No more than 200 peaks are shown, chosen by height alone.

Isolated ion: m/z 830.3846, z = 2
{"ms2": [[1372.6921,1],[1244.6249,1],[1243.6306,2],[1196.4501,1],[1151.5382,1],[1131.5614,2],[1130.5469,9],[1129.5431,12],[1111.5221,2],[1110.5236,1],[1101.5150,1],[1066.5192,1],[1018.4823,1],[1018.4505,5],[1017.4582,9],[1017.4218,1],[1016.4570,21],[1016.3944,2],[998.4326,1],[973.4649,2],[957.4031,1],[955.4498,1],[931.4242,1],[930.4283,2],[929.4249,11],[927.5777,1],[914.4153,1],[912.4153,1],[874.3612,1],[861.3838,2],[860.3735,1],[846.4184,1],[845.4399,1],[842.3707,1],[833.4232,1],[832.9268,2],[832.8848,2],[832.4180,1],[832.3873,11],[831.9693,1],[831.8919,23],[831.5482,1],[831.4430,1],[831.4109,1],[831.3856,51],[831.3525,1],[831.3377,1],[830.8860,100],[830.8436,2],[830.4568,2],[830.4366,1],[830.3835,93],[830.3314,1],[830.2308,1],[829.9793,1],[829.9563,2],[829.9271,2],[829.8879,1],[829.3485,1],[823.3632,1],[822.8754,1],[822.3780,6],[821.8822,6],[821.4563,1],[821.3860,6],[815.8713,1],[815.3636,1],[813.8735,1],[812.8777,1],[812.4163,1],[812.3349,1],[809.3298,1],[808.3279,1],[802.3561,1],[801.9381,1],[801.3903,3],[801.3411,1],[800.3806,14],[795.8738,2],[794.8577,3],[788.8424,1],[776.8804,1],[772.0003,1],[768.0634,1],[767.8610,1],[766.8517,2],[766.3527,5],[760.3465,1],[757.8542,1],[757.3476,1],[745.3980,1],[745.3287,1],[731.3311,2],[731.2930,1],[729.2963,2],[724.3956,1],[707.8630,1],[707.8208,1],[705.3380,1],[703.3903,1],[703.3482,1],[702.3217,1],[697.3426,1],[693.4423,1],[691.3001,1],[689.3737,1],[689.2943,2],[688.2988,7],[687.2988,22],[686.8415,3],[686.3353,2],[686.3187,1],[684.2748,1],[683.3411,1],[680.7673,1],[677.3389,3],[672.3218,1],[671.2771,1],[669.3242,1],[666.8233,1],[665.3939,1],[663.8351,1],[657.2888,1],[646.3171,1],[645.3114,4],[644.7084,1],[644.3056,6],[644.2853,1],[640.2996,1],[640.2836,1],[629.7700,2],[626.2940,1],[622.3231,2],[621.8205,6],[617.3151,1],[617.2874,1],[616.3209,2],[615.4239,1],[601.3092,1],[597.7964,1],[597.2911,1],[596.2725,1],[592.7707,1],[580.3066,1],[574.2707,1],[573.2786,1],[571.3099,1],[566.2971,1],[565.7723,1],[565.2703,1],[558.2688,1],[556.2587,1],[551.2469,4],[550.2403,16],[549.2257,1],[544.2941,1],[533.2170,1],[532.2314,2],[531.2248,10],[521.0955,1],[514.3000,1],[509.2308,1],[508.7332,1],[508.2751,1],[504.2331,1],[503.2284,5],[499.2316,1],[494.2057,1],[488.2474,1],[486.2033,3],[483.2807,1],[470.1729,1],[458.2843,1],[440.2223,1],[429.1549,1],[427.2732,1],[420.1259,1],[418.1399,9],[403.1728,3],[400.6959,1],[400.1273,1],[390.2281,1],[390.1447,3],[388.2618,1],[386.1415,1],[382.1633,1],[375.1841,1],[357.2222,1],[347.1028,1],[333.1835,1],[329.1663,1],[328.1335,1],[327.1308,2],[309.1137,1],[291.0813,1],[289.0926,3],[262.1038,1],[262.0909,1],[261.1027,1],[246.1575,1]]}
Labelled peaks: 246.1575 is y2, 261.1027 is a3, 289.0926 is b3, 333.1835 is y3, 347.1028 is int GC(cam)E, 390.1447 is a4, 400.1273 is b4-H2O, 400.6959 is y7^2, 418.1399 is b4, 503.2284 is a5, 504.2331 is a5 M+1, 508.7332 is y9^2, 531.2248 is b5, 532.2314 is b5 M+1, 533.2170 is y5-NH3, 550.2403 is y5, 551.2469 is y5 M+1, 556.2587 is y10-H2O^2, 565.2703 is y10^2, 565.7723 is y10^2 M+1, 621.8205 is y11^2, 622.3231 is y11^2 M+1, 626.2940 is b6-H2O, 644.3056 is b6, 645.3114 is b6 M+1, 646.3171 is b6 M+2, 677.3389 is y12-H2O^2, 686.3353 is y12^2, 686.8415 is y12^2 M+1, 687.2988 is y6, 688.2988 is y6 M+1, 703.3482 is a7, 731.3311 is b7, 757.3476 is y13-H2O^2, 757.8542 is y13-H2O^2 M+1, 766.3527 is y13^2, 766.8517 is y13^2 M+1, 794.8577 is y14^2, 800.3806 is y7, 801.3903 is y7 M+1, 821.3860 is prec-H2O^2, 821.8822 is prec-H2O^2 M+1, 822.3780 is prec-H2O^2 M+2, 822.8754 is prec-H2O^2 M+3, 830.3835 is prec^2, 832.3873 is a8, 842.3707 is b8-H2O, 860.3735 is b8, 929.4249 is y8, 930.4283 is y8 M+1, 931.4242 is y8 M+2, 955.4498 is b9-H2O, 973.4649 is b9, 998.4326 is y9-H2O, 1016.4570 is y9, 1017.4582 is y9 M+1, 1110.5236 is b10, 1111.5221 is y10-H2O, 1129.5431 is y10, 1130.5469 is y10 M+1
Hits:
#1 AGC(cam)ELLSELHGC(cam)SAR (high)
Monoisotopic mass: 1658.7505 Da | Precursor mass error: +2.5 ppm | Share of listed intensity explained: 51% | Bond coverage: 12 of 14 | Observed mass: 1658.755 Da | Order taken from the database: G11-C12, A14-R15

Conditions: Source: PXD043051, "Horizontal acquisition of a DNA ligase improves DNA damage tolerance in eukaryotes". The material is from Adineta vaga. The proteins underwent trypsin digestion. Spectrometer: timsTOF Pro.